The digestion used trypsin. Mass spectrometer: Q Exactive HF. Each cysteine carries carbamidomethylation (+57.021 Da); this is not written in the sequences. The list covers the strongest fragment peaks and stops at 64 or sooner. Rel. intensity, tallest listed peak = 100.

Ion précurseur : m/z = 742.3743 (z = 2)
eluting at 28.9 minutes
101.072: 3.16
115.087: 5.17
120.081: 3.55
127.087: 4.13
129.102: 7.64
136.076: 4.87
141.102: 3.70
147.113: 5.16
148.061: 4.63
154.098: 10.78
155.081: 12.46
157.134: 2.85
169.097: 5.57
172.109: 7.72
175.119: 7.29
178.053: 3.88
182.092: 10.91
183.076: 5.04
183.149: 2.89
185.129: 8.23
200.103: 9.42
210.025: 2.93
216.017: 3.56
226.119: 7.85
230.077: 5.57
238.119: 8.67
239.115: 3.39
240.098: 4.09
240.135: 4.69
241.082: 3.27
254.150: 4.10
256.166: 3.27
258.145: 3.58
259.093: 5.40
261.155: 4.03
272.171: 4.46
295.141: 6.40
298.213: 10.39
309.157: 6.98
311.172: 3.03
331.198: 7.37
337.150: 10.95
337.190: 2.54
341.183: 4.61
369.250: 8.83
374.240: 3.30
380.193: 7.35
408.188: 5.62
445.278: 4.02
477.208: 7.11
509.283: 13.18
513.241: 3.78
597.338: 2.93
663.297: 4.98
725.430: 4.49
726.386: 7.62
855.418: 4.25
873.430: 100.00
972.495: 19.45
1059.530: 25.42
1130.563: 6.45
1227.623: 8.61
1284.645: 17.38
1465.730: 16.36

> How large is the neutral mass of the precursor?
The expression (m/z − 1.00728) × 2 evaluates to 1482.734 Da.

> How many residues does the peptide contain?
It has 14 residues.

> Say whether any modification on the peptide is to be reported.
No, nothing to report.

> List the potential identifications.
QAGPASVPLRTEEE, 99%

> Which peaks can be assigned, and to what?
[(148.06, "y1"), (663.30, "y5"), (873.43, "y7"), (972.50, "y8"), (1059.53, "y9"), (1130.56, "y10"), (1227.62, "y11"), (1284.65, "y12"), (200.10, "b2"), (259.09, "y2-H2O"), (855.42, "y7-H2O"), (182.09, "b2-H2O"), (183.08, "b2-NH3"), (239.12, "b3-H2O"), (240.10, "b3-NH3"), (337.15, "b4-NH3"), (408.19, "b5-NH3"), (101.07, "a1"), (172.11, "a2"), (127.09, "int. GP-CO"), (141.10, "int. PA-CO"), (155.08, "int. GP"), (169.10, "int. PA"), (226.12, "int. AGP"), (240.14, "int. ASV-H2O"), (258.15, "int. ASV"), (597.34, "int. PLRTE")]

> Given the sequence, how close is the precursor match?
Calculation gives m/z 742.3730, hence an error of +1.8 ppm.